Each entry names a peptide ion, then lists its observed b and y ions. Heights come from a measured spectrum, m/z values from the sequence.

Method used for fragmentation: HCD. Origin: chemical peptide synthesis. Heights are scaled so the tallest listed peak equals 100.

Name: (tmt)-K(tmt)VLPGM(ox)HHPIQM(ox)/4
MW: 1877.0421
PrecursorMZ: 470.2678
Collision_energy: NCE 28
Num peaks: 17
166.053 72 y1
294.112 14 y2
294.218 2 b1(2+)
343.752 6 b2(2+)
400.294 22 b3(2+)
407.196 2 y3
413.255 6 b7(3+)
458.941 84 b8(3+)
477.331 23 b5(2+)
491.292 26 b9(3+)
504.249 8 y4
528.986 100 b10(3+)
550.849 16 b6(2+)
571.673 86 b11(3+)
619.378 36 b7(2+)
687.908 19 b8(2+)
799.581 3 b3

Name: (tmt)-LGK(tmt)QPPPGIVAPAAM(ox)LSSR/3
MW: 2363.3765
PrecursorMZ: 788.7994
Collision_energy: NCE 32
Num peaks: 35
175.119 6 y1
262.151 1 y2
343.254 6 b1
349.183 3 y3
379.270 7 b3(2+)
400.276 1 b2
424.718 12 y8(2+)
443.300 100 b4(2+)
460.237 3 y9(2+)
462.267 5 y4
491.826 46 b5(2+)
540.352 8 b6(2+)
617.390 30 b8(2+)
643.350 2 y13(2+)
673.932 43 b9(2+)
680.340 2 y6
691.877 22 y14(2+)
723.466 41 b10(2+)
740.403 31 y15(2+)
751.377 2 y7
757.534 6 b3
758.984 53 b11(2+)
843.029 2 b13(2+)
848.429 23 y8
878.548 3 b14(2+)
885.592 41 b4
919.467 11 y9
952.066 1 b15(2+)
1011.572 4 y18(2+)
1018.535 9 y10
1131.619 1 y11
1188.641 2 y12
1285.693 9 y13
1382.746 4 y14
1479.799 4 y15

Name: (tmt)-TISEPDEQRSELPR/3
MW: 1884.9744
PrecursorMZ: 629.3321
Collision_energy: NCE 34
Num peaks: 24
175.119 11 y1
272.172 12 y2
331.218 10 b1
379.218 2 y6(2+)
385.256 20 y3
443.249 57 y7(2+)
444.302 10 b2
507.770 100 y8(2+)
514.298 5 y4
531.334 13 b3
565.282 2 y9(2+)
601.330 18 y5
613.810 84 y10(2+)
643.333 6 b9(2+)
660.377 57 b4
678.331 2 y11(2+)
686.849 3 b10(2+)
721.847 9 y12(2+)
751.370 46 b11(2+)
778.389 13 y13(2+)
807.912 29 b12(2+)
856.439 9 b13(2+)
872.456 41 b6
1001.499 14 b7

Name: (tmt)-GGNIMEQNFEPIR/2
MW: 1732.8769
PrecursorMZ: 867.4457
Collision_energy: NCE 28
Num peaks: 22
175.119 37 y1
287.192 14 b1
344.213 7 b2
385.256 100 y3
458.256 24 b3
514.298 13 y4
571.340 32 b4
661.367 6 y5
702.381 38 b5
775.410 11 y6
831.423 55 b6
903.468 37 y7
959.482 22 b7
1032.511 16 y8
1073.525 16 b8
1163.551 31 y9
1220.593 13 b9
1276.635 13 y10
1349.636 81 b10
1390.678 7 y11
1447.700 9 y12
1559.773 16 b12

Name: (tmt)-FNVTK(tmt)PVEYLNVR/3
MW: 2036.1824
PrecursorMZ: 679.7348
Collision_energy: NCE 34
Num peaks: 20
175.119 55 y1
274.187 5 y2
377.239 18 b1
491.282 14 b2
524.831 100 b5(2+)
590.350 9 b3
622.892 18 b7(2+)
664.378 18 y5
673.903 14 y9(2+)
687.413 55 b8(2+)
691.398 5 b4
724.427 14 y10(2+)
768.945 23 b9(2+)
773.961 5 y11(2+)
793.420 5 y6
825.487 14 b10(2+)
830.983 18 y12(2+)
882.508 23 b11(2+)
932.043 14 b12(2+)
989.541 27 y8

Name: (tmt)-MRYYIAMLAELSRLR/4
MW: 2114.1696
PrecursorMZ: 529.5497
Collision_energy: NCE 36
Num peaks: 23
175.119 79 y1
259.160 37 b2(2+)
288.203 11 y2
322.714 84 y5(2+)
422.223 11 b4(2+)
422.754 11 y7(2+)
444.304 11 y3
478.765 16 b5(2+)
479.296 26 y8(2+)
531.336 11 y4
544.816 42 y9(2+)
579.804 84 b7(2+)
580.334 100 y10(2+)
609.999 37 b13(3+)
636.346 74 b8(2+)
644.420 11 y5
647.693 11 b14(3+)
671.864 58 b9(2+)
718.408 11 y12(2+)
736.386 53 b10(2+)
773.463 5 y6
799.940 11 y13(2+)
1027.560 11 b6